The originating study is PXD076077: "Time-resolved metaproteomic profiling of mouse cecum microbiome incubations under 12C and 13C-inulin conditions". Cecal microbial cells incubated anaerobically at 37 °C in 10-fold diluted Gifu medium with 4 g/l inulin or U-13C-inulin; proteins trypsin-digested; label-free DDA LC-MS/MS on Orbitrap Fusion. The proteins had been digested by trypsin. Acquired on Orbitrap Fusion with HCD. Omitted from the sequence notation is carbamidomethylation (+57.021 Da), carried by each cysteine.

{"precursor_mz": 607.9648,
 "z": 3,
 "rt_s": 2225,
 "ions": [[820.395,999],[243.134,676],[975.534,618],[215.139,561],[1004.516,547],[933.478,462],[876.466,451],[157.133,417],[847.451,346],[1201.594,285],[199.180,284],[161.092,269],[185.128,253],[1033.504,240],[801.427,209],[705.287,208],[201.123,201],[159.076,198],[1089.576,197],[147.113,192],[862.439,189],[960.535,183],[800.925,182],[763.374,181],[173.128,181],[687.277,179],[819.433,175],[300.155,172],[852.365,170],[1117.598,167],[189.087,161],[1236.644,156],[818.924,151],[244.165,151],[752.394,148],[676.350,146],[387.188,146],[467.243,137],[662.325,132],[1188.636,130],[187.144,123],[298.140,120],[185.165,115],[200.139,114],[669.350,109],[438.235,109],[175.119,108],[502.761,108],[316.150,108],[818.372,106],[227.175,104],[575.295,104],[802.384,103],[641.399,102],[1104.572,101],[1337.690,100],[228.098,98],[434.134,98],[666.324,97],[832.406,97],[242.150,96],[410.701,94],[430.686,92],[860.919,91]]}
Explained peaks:
- y1+, 147.113
- y5+, 575.295
- y6+, 662.325
- y7+, 763.374
- y8+, 820.395
- y8++, 410.701
- y9+, 933.478
- y9++, 467.243
- y10+, 1004.516
- y10++, 502.761
- y11+, 1117.598
- y12+, 1188.636
- y15++, 752.394
- y16++, 832.406
- y17++, 860.919
- b2+, 159.076
- b4+, 434.134
- b7+, 705.287
- b8+, 818.372
- y8-H2O+, 802.384
- b7-H2O+, 687.277
- int(AIG), 242.150
- int(DSL-H2O), 298.140
- int(DSL), 316.150
- int(DSLA), 387.188
Best hit: TGCDSLAIAIGTSH(+15.99)GAFK (very low, 25%)
Precursor neutral mass: 1820.873 Da